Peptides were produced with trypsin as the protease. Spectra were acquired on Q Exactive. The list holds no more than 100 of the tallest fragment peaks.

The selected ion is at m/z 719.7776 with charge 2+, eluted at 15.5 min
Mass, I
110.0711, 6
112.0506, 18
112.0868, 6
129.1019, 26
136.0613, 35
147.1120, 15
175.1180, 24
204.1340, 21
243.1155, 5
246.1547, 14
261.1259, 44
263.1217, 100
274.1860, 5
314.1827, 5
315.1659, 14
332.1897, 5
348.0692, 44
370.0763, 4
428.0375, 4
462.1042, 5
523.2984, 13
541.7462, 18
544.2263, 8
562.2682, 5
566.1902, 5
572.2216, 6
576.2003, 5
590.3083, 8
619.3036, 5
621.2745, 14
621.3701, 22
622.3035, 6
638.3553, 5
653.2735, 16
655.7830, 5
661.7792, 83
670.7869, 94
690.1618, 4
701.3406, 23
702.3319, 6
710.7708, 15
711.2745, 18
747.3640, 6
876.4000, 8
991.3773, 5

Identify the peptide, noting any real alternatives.
EES[Phospho]HEQSAEQGK
P(correct): 99%

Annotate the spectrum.
147.1120,y1
204.1340,y2
332.1897,y3
619.3036,y6
747.3640,y7
876.4000,y8
129.1019,y1-H2O
314.1827,y3-H2O
315.1659,y3-NH3
541.7462,y10-H3PO4++
670.7869,precursor-H3PO4++
710.7708,precursor-H2O++
711.2745,precursor-NH3++
110.0711,imm. H